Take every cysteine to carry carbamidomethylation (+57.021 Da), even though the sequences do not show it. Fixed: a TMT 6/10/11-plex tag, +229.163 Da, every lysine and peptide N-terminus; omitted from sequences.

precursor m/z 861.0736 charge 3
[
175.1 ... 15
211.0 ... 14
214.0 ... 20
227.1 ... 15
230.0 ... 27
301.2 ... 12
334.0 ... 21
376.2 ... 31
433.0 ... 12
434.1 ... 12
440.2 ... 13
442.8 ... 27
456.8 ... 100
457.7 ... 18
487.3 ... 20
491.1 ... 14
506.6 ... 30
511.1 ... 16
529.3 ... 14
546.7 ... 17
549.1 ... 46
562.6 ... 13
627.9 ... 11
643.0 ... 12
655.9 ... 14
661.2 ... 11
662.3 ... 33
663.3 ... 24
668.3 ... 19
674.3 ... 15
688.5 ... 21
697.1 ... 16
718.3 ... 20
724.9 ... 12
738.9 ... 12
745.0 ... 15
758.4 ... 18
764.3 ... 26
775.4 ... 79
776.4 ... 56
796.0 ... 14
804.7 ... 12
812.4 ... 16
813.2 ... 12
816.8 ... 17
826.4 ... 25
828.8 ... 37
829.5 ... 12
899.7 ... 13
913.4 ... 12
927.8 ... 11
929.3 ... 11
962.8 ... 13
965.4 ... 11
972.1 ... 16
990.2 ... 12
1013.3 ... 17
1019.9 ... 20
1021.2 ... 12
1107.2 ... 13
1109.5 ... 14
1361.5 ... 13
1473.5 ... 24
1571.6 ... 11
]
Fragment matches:
175.1 → y1
990.2 → y7
434.1 → b2
549.1 → b3
662.3 → b4
775.4 → b5
456.8 → b6++
506.6 → b7++
738.9 → b11++
1571.6 → y13-H3PO4
962.8 → b15-H3PO4++
828.8 → parent-H3PO4+++
Putative peptide: FGDILHVINAS[Phospho]DDEWWQAR (prob. 99%)
Modifications: phosphorylation on S11; Chemical formula: C111[13C]4H167N29[15N]O36P; Calculated mass: 2580.2001 Da; Precursor mass error: -0.5 ppm; Share of listed intensity explained: 31%; Backbone bonds with an ion: 9 of 18; Protein match: Disks large homolog 1 (DLG1, Q12959); Precursor neutral mass: 2580.199 Da; Order not shown by the fragments: F1-G2, I8-S11, D13-A18

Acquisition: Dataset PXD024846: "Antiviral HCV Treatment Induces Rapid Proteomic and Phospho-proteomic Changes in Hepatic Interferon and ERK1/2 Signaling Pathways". The sample comes from Homo sapiens. Sample conditions: material: liver biopsy; clinical group: chronic hepatitis C virus infection; treatment: before and after direct-acting antiviral therapy mixed in TMT plex. Instrument = Orbitrap Fusion. The fragment scans are low resolution (about ±0.5 m/z).